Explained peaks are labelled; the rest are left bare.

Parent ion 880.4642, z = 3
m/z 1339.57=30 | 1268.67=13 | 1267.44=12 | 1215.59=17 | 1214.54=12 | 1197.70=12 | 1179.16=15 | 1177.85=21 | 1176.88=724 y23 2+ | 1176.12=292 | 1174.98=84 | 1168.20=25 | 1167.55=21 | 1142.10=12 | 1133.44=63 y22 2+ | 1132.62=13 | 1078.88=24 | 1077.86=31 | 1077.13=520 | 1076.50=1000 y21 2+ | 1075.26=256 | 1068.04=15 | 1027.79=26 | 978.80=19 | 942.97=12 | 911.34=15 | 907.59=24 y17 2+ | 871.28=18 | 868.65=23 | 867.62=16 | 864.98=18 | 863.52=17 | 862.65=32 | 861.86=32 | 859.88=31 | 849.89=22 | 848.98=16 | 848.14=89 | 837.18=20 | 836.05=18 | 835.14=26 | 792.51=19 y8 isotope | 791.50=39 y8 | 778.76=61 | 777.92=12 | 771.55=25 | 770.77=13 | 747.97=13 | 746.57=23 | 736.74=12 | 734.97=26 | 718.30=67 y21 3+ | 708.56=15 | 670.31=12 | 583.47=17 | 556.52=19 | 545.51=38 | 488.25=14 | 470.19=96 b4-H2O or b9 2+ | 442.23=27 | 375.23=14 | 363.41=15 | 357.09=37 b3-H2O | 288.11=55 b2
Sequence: TWSIPVAALIIEPIQSEGGDNHASK(+6.02) 90%
PTMs: a heavy SILAC label on K25
Elemental formula: C111[13C]6H185N31O38
Theoretical neutral mass: 2638.3698 Da
Mass error: +0.4 ppm
Matched intensity: 49%
Cleavages seen: 5 of 24
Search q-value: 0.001
Organism: Saccharomyces cerevisiae
Observed mass: 2638.371 Da

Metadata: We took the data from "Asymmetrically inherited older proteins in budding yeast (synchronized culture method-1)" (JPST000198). Biological source: Saccharomyces cerevisiae. Sample conditions: material: mother cells; treatment: alpha-factor synchronization; time: one cell cycle after G1 release; fraction: fraction 5. The proteins underwent trypsin digestion. MS instrument: LTQ Orbitrap. The fragment scans are low resolution (about ±0.5 m/z).